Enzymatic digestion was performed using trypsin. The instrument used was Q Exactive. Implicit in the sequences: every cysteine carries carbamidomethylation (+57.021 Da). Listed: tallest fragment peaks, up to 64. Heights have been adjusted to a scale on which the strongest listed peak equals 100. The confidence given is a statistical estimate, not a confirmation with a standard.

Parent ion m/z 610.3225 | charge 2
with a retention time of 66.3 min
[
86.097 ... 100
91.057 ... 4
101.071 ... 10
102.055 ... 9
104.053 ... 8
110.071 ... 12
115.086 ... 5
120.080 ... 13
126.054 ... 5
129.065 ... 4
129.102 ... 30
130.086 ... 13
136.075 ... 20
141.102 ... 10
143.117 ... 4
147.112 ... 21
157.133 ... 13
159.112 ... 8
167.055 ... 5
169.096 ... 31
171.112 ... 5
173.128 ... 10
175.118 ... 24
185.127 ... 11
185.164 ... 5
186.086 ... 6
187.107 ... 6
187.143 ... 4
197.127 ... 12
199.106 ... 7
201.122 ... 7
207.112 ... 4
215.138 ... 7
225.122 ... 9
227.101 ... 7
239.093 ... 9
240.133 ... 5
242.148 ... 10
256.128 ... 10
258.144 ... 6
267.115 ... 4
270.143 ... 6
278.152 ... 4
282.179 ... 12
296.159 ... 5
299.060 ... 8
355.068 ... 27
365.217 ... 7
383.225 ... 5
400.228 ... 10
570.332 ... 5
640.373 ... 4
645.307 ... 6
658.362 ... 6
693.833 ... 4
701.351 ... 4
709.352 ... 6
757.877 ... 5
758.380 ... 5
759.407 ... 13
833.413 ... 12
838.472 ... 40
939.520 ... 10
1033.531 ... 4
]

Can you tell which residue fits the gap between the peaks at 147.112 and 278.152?
Measured gap 131.040 versus residue mass 131.040: a match to methionine (M).

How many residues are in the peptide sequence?
11 amino acid residues.

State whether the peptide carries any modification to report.
No.

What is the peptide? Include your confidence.
VSSINEALQMK
Match confidence: confident, 99%
Alternatives: n/a

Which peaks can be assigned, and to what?
- immonium L/I, 86.10
- immonium Q, 101.07
- immonium E, 102.06
- immonium M, 104.05
- y1-H2O, 129.10
- y1-NH3, 130.09
- y1, 147.11
- a2, 159.11
- b2-H2O, 169.10
- b2, 187.11
- b3-H2O, 256.13
- y2, 278.15
- y7, 833.41
- y9, 1033.53

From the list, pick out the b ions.
b2.

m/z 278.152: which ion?
The peak at m/z 278.152 is assigned to y2, which represents the last 2 residues (MK), charge 1+.

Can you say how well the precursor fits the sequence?
Using the theoretical m/z of 610.3212, one obtains an error of +2.1 ppm.

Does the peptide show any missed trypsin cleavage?
Count: 0.